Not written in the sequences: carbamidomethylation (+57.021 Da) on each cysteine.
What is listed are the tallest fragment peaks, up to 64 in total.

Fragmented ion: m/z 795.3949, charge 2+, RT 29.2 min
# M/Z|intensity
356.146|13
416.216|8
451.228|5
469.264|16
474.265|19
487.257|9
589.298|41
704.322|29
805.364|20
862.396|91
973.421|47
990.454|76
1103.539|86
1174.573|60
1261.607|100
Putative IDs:
  GSALSALQGTN[Deamidated]DEIGR (0.99)
Modifications: deamidation on N11
Formula: C64H108N20O27
Bonds covered: 9 of 15
Neutral mass: 1588.775 Da
Annotated peaks:
1261.607 → y12
862.396 → y8
1103.539 → y10
990.454 → y9
1174.573 → y11
973.421 → y9-17
589.298 → y5
704.322 → y6
805.364 → y7
474.265 → y4
487.257 → b6
416.216 → b5

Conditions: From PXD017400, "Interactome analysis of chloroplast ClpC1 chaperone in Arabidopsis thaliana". The sample is from Arabidopsis thaliana. Cleavage enzyme: trypsin. The instrument in this experiment was Q Exactive.